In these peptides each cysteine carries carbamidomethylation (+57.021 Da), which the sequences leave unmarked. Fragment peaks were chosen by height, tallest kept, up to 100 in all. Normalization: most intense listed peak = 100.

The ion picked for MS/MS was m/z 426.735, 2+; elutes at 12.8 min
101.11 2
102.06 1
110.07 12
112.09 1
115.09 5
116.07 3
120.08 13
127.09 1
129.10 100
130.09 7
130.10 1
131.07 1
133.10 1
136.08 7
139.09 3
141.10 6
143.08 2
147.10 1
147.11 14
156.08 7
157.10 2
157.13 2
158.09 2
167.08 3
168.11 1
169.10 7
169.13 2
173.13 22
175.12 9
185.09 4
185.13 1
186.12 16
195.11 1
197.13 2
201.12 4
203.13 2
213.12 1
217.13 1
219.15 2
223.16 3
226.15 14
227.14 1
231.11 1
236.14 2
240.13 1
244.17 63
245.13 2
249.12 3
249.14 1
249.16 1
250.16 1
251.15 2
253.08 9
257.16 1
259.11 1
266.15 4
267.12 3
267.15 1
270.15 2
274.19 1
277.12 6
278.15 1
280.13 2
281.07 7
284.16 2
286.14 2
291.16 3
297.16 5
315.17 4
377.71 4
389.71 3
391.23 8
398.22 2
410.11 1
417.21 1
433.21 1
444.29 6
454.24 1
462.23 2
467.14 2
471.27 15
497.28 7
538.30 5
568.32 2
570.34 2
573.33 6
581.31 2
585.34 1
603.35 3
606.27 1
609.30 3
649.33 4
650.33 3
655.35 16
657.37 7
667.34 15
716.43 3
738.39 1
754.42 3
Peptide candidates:
  GKEFFPK, 99%
Elemental formula: C42H61N9O10
Theoretical neutral mass: 851.4541 Da
Explained intensity: 53%
Cleavages seen: 6 of 6
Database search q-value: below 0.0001
Protein's organism: Chlamydomonas reinhardtii
Explained peaks: 147.11 -> y1; 244.17 -> y2; 391.23 -> y3; 538.30 -> y4; 667.34 -> y5; 398.22 -> y6^2+; 186.12 -> b2; 315.17 -> b3; 462.23 -> b4; 609.30 -> b5; 129.10 -> y1-H2O; 130.09 -> y1-NH3; 226.15 -> y2-H2O; 227.14 -> y2-NH3; 649.33 -> y5-H2O; 389.71 -> y6-NH3^2+; 168.11 -> b2-H2O; 169.10 -> b2-NH3; 297.16 -> b3-H2O; 581.31 -> a5; 101.11 -> K immonium; 102.06 -> E immonium; 120.08 -> F immonium

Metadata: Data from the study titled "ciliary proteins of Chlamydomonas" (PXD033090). In terms of species, the sample is from Chlamydomonas reinhardtii. Recorded for this sample: strain: 21gr (CC-1690, mt+); genotype: wild type; material: cilia. Digest: trypsin. MS/MS on Q Exactive HF, fragmentation by HCD.